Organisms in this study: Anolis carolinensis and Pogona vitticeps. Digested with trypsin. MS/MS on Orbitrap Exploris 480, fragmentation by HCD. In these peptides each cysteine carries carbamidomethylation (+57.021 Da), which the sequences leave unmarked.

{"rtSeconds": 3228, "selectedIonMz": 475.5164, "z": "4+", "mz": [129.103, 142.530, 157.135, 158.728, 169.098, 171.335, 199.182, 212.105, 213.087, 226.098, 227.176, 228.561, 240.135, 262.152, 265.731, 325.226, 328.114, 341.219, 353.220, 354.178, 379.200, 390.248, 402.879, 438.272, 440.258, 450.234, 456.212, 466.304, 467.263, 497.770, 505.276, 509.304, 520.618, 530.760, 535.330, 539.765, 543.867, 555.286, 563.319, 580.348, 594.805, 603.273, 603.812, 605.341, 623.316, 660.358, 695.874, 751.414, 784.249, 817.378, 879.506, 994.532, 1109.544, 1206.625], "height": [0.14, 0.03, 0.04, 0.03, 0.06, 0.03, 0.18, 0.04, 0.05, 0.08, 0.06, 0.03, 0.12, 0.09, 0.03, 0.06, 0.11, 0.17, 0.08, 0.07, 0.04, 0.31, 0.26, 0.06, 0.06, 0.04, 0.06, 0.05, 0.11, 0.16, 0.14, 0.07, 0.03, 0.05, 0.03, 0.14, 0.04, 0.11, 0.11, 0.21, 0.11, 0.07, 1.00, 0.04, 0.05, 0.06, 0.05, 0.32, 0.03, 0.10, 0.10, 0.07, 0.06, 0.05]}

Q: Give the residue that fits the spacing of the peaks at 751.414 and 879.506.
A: The spacing comes out at 128.092. That corresponds to lysine (K), residue mass 128.095.

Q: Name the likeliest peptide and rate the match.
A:
- ILNPAAIPDDKFVDSRK (confidence 99%)

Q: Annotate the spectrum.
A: y10++ 603.812 | y6+ 751.414 | y3+ 390.248 | y10+++ 402.879 | b6+ 580.348 | a2+ 199.182 | b3+ 341.219 | y8++ 497.770 | y1-H2O+ 129.103 | y4+ 505.276 | internal PAA 240.135 | y9++ 555.286 | b6-NH3+ 563.319 | internal PDD 328.114 | y10-H2O++ 594.805 | y7+ 879.506 | internal PAAI 353.220 | y8+ 994.532 | b5+ 509.304 | internal NPAA 354.178 | y7++ 440.258 | b4+ 438.272 | internal PDDK 456.212 | y4+++ 169.098 | b2+ 227.176 | y11++ 660.358 | y10+ 1206.625 | internal PD 213.087 | y12++ 695.874 | internal NP 212.105

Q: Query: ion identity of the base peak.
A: The peak at m/z 603.812 is the ion y10++, which here means the last 10 residues (PDDKFVDSRK), charge 2+.

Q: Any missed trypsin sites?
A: 2 (after K11 and R16).

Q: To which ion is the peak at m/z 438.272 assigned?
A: m/z 438.272: b4+, the first 4 residues (ILNP), charge 1+.

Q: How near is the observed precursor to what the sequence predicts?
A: Error in ppm: +5.4 (calculated m/z 475.5138).